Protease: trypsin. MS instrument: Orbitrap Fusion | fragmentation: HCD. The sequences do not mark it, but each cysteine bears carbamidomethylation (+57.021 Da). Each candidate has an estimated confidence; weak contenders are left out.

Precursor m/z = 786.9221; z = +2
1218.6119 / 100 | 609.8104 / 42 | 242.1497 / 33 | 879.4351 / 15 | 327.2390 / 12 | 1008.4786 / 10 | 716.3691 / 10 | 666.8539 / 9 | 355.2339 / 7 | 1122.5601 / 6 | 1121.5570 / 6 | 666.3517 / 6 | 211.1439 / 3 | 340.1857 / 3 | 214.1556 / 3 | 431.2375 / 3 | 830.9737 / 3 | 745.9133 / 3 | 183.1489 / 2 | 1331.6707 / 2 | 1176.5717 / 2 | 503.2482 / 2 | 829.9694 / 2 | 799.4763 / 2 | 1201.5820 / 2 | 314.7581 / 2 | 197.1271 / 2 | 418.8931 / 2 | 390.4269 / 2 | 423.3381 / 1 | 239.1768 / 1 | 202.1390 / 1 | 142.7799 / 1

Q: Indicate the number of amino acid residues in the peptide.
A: Length: 15 residues.

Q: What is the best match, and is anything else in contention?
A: AGIIPLEYGEVGQAR [0.99]

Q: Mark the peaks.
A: 183.1489 (internal IP-CO); 211.1439 (internal IP); 214.1556 (a3); 242.1497 (b3); 327.2390 (a4); 340.1857 (internal PLE); 355.2339 (b4); 431.2375 (y4); 503.2482 (internal PLEY); 609.8104 (y11++); 666.3517 (y12++); 716.3691 (y7); 879.4351 (y8); 1008.4786 (y9); 1121.5570 (y10); 1122.5601 (y10 M+1); 1201.5820 (y11-NH3); 1218.6119 (y11)

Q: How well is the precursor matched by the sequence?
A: The error is -0.7 ppm relative to the theoretical m/z of 786.9227.